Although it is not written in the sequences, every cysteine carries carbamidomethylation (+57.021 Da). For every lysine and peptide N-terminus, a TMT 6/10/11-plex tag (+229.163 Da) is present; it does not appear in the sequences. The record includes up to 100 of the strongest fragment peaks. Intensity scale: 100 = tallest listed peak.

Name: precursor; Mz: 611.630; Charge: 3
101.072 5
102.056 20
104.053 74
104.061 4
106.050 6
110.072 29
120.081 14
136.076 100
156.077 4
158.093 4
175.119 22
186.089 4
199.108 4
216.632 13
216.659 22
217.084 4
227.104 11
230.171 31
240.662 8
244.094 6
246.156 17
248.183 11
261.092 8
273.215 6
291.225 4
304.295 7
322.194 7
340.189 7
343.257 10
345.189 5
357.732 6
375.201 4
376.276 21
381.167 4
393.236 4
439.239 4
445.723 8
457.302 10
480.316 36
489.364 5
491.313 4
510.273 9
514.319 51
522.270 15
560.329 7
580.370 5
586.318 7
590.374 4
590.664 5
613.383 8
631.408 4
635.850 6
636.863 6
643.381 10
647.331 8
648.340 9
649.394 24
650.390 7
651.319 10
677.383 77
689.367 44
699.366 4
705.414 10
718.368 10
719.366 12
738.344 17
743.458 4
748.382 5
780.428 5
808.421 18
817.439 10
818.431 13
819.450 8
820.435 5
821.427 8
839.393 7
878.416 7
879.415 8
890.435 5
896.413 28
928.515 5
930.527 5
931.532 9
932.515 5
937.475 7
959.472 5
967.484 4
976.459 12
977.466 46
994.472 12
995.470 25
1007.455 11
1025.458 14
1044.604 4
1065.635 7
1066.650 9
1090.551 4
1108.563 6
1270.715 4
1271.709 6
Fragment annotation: y1 +R at 175.119; y2 +A at 246.156; y3 +E at 375.201; y4 +F at 522.270; y5 +E at 651.319; y6 +S at 738.344; y7 +T at 839.393; y8 +G at 896.413; y9 +E at 1025.458; b3 +GGL at 457.302; b4 +G at 514.319; b5 +Y at 677.383; b6 +M at 808.421; b7 +E at 937.475; b8 +G at 994.472; y1-NH3 at 158.093; y8-H2O at 878.416; y9-H2O at 1007.455; a5 at 649.394; a6 at 780.428; internal SE at 217.084; internal ME at 261.092; Imm-E at 102.056; Imm-M at 104.053; Imm-F at 120.081; Imm-Y at 136.076; cleaved tag at 230.171; y8-H2O M+1 at 879.415
Ranking: {"GGLGYMEGTSEFEAR": 0.99}
Mods: only the fixed ones
Calculated mass: 1831.8614 Da
Explained intensity: 49%
Bonds covered: 12 of 14
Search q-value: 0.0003
From protein: Tyrosine-protein kinase BAZ1B (Baz1b, A6J0E2)
Taxon: Rattus norvegicus
Precursor neutral mass: 1831.868 Da
Residues the ladder does not order: G1-L3

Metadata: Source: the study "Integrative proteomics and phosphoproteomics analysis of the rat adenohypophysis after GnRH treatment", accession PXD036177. Species: Rattus norvegicus. Protease used: trypsin. Instrument: Q Exactive HF; fragmentation: HCD.